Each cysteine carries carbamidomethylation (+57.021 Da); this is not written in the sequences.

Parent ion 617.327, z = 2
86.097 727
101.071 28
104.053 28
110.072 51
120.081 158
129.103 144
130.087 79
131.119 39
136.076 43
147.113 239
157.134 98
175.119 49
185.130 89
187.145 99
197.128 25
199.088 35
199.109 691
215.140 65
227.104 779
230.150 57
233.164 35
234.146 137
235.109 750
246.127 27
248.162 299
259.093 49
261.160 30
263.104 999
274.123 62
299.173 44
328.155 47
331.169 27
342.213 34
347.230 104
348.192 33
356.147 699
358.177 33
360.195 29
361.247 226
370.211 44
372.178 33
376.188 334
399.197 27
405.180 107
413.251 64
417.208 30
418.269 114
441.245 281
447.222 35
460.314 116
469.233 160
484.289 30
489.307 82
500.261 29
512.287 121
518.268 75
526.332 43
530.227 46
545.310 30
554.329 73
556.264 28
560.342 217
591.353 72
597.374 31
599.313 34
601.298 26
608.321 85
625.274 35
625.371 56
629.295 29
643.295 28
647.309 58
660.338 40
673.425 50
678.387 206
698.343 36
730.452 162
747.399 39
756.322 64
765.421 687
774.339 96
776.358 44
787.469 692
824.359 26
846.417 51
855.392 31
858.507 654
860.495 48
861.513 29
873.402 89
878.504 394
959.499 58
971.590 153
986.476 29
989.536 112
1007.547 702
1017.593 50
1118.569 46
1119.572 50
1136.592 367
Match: PEMDLSTVITK 0.70
Fragment ions:
| m/z | ion |
|---|---|
| 86.097 | immonium L/I |
| 104.053 | immonium M |
| 129.103 | y1-H2O |
| 130.087 | y1-NH3 |
| 147.113 | y1 |
| 199.109 | a2 |
| 227.104 | b2 |
| 230.150 | y2-H2O |
| 248.162 | y2 |
| 361.247 | y3 |
| 460.314 | y4 |
| 608.321 | p-H2O++ |
| 756.322 | b7-H2O |
| 774.339 | b7 |
| 855.392 | b8-H2O |
| 873.402 | b8 |
| 989.536 | y9-H2O |
| 1007.547 | y9 |
| 1119.572 | y10-NH3 |
| 1136.592 | y10 |
Probably co-isolated: DFLAGGIAAAISK/2 at m/z 617.35, with y2 234.146, b2 263.104, y3 347.230, b3 376.188, y4 418.269, b4 447.222, y5 489.307, y6 560.342, y7 673.425, y8 730.452, y9 787.469, y10 858.507, y11 971.590

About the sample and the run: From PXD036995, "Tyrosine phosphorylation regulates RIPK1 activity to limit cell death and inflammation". Taxonomy: Homo sapiens. The sample: strain: HEK293T; material: cells; genotype: overexpression of Flag-tagged human RIPK1; treatment: anti-Flag pull-down of Flag-RIPK1; extract: anti-Flag immunoprecipitate, in-gel tryptic digest. Protein digestion was performed with trypsin. These are HCD spectra acquired on Orbitrap Fusion.